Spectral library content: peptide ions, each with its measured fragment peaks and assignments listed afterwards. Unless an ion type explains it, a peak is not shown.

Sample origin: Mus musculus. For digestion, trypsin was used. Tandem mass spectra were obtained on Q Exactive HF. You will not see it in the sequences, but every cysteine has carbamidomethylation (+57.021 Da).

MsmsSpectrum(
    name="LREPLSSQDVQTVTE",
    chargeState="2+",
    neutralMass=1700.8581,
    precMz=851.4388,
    ions=[(101.072, 103, "Imm-Q"), (102.055, 19, "Imm-E"), (130.050, 16, "y1-H2O"), (148.060, 152, "y1"), (173.129, 160, "LS-CO internal"), (183.113, 36, "LS-H2O internal"), (201.123, 176, "LS internal"), (212.103, 169, "QT-H2O internal"), (216.099, 87, "SQ internal"), (228.133, 37, "VQ internal"), (230.115, 33, "QT internal"), (231.098, 96, "y2-H2O"), (244.092, 69, "QD internal"), (249.108, 395, "y2"), (253.166, 112, "b2-NH3"), (270.193, 77, "b2"), (303.127, 20, "SSQ internal"), (311.173, 82, "VQT-H2O internal"), (329.183, 36, "VQT internal"), (331.126, 39, "SQD internal"), (371.241, 37, "a3"), (399.235, 105, "b3"), (418.157, 31, "SSQD internal"), (513.769, 86, "b9^2"), (609.371, 194, "b5"), (678.391, 38, "b6-H2O"), (696.399, 106, "b6"), (911.490, 111, "b8"), (1008.516, 37, "b9-H2O"), (1009.493, 31, "b9-NH3"), (1026.519, 1000, "b9"), (1107.581, 31, "b10-H2O"), (1125.602, 261, "b10"), (1253.654, 45, "b11"), (1336.698, 49, "b12-H2O")]
)
Est. probability: 99%